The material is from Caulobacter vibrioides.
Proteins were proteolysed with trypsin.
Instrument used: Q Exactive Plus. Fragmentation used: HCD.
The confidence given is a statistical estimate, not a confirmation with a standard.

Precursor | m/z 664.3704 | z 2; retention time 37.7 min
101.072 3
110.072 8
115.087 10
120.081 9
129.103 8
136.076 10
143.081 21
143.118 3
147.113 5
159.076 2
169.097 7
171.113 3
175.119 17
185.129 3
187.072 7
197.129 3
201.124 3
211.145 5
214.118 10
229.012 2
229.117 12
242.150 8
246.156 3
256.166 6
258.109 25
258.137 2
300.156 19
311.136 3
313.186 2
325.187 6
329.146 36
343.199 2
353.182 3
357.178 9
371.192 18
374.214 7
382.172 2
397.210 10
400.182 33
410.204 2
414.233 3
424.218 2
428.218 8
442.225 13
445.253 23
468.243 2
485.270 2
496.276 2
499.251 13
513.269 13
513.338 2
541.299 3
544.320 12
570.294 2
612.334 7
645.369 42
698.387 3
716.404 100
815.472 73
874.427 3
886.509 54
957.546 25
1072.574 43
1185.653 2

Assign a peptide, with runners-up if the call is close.
AAIDAAVATVAQAR
Reliability: 0.99

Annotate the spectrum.
y1 175.12
y2 246.16
y3 374.21
y4 445.25
y5 544.32
y6 645.37
y7 716.40
y8 815.47
y9 886.51
y10 957.55
y11 1072.57
y12 1185.65
b2 143.08
b3 256.17
b4 371.19
b5 442.23
b6 513.27
b7 612.33
y7-H2O 698.39
b4-H2O 353.18
b5-H2O 424.22
a2 115.09
a4 343.20
a5 414.23
a6 485.27
internal-AV-CO 143.12
internal-DA-CO 159.08
internal-AV 171.11
internal-AI 185.13
internal-DA 187.07
internal-TV 201.12
internal-ID 229.12
internal-AAV 242.15
internal-DAA 258.11
internal-AID 300.16
internal-AAVA 313.19
internal-DAAV 357.18
Q immonium 101.07

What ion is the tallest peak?
m/z 716.404, ion y7, the last 7 residues (ATVAQAR), charge 1+.

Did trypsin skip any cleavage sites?
Missed cleavages: none.

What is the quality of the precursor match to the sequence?
The theoretical m/z is 664.3701, which gives an error of +0.5 ppm.

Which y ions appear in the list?
y1, y2, y3, y4, y5, y6, y7, y8, y9, y10, y11 and y12.